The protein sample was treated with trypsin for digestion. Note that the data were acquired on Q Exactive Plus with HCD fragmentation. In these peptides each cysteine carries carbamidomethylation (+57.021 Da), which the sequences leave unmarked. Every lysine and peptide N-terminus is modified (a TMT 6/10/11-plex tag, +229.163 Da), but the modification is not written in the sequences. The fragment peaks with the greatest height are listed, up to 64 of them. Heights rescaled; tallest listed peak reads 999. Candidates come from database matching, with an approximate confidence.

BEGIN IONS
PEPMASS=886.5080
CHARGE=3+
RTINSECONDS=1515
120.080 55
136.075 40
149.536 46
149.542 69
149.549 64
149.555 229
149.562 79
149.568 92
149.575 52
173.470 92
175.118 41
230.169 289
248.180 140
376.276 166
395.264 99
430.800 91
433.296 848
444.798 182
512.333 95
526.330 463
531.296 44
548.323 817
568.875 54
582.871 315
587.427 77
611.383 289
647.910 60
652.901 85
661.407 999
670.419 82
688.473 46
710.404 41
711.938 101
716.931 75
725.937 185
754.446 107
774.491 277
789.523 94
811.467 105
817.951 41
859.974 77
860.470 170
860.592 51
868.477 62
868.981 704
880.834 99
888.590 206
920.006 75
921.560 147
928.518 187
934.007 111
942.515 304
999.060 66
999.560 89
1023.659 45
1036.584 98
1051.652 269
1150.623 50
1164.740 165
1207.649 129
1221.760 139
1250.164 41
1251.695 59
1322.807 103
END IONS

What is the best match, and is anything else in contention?
KTTVYLGTQGNDFILN[Deamidated]GK
Match confidence: 0.99

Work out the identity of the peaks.
376.28 y1
433.30 y2
548.32 y3
661.41 y4
774.49 y5
921.56 y6
1036.58 y7
1150.62 y8
1207.65 y9
587.43 b1
688.47 b2
789.52 b3
395.26 b3++
888.59 b4
444.80 b4++
1051.65 b5
526.33 b5++
1164.74 b6
582.87 b6++
1221.76 b7
611.38 b7++
1322.81 b8
725.94 b9++
754.45 b10++
811.47 b11++
868.98 b12++
942.52 b13++
999.06 b14++
531.30 y3-NH3
652.90 b8-H2O++
716.93 b9-H2O++
859.97 b12-H2O++
860.47 b12-NH3++
934.01 b13-NH3++
860.59 a4
1023.66 a5
880.83 precursor-NH3+++
120.08 imm. F
136.08 imm. Y
230.17 cleaved tag
999.56 b14++ M+1

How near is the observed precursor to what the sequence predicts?
The expected m/z is 886.5088, making the error -0.9 ppm.

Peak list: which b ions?
b1, b2, b3, b4, b5, b6, b7, b8, b9, b10, b11, b12, b13 and b14.

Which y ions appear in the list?
y1, y2, y3, y4, y5, y6, y7, y8 and y9.